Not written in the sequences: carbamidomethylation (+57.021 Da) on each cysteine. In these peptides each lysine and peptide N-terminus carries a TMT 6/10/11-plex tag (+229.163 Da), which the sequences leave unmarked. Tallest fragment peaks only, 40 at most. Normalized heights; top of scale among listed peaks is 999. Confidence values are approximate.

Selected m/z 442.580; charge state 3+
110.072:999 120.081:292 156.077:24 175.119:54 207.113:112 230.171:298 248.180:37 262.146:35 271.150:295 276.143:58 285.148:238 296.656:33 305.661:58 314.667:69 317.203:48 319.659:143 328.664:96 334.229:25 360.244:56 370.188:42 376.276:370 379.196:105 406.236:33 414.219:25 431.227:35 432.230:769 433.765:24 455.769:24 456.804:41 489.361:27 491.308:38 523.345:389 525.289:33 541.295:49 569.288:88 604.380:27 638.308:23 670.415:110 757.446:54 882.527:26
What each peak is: [(376.276, "y1"), (523.345, "y2"), (670.415, "y3"), (757.446, "y4"), (317.203, "b1"), (432.230, "b2"), (569.288, "b3"), (285.148, "b3++"), (328.664, "b4++"), (414.219, "b2-H2O"), (276.143, "b3-H2O++"), (638.308, "b4-H2O"), (319.659, "b4-H2O++"), (541.295, "a3"), (110.072, "Imm-H"), (120.081, "Imm-F"), (230.171, "intact tag")]
Ranked matches:
  SDHSFFK (prob. 0.99)
Mods: only the fixed ones; Backbone bonds with an ion: 6 of 6; Residues the ladder does not order: none

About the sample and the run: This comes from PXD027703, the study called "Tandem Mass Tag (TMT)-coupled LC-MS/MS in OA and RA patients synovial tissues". The sample comes from Homo sapiens. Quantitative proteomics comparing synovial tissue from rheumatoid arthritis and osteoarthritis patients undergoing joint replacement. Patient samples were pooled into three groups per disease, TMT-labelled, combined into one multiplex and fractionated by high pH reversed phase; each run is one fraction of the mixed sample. The sample: run type: fraction series; material: synovial tissue; mixed groups: rheumatoid arthritis pools and osteoarthritis pools; extract: high pH reversed-phase peptide fraction. The proteins were cleaved with trypsin. The fragmentation method was HCD, and the measurements were made on Q Exactive.